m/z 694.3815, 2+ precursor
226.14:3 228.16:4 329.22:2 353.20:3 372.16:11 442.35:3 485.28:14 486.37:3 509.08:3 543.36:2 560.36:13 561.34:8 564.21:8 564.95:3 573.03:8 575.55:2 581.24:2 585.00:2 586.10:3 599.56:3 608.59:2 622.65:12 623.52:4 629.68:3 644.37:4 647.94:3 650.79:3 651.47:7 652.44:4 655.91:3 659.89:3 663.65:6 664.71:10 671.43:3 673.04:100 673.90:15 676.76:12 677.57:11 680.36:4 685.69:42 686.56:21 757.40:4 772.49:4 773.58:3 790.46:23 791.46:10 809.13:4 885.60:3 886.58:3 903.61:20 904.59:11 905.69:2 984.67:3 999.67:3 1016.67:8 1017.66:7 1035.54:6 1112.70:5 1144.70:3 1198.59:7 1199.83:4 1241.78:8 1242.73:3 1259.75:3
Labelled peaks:
  685.69 p-H2O^2+
  790.46 y6
  903.61 y7
  485.28 b4
  560.36 y4
  622.65 y10^2+
  372.16 b3
  904.59 y7 13C
  791.46 y6 13C
  1016.67 y8
  1241.78 b10
  573.03 y9^2+
  1112.70 b9
  772.49 y6-H2O
  885.60 y7-H2O
  1144.70 y9
  1242.73 b10 13C
  226.14 b2-H2O
  984.67 b8
  486.37 b4 13C
  999.67 y8-NH3
  581.24 b5-NH3
  543.36 y4-NH3
Best hit: [Carbamyl]-TVQLLTERQEK
Assignment confidence: 0.90
Molecular formula: C58H102N18O21; Monoisotopic mass: 1386.7467 Da; Precursor error: +1.3 ppm; Explained intensity: 41%; Bond coverage: 9 of 10; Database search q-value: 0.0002; Protein match: Uncharacterized protein YabN (yabN, P37556); Precursor neutral mass: 1386.748 Da; Residues whose order the peaks leave open: T6-E7

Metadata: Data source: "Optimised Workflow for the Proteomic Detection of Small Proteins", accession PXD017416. Organism of origin: Bacillus subtilis subsp. subtilis str. 168. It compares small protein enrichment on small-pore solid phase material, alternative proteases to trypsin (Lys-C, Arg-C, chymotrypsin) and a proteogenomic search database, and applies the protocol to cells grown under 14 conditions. Sample details: strain: 168 trp+; material: cells; extract: Lys-C digest; method: LTQ Orbitrap Elite, CID. Proteins were digested with trypsin. Fragmentation was carried out by CID. Fragments were measured at unit resolution, so match them within 0.5 m/z.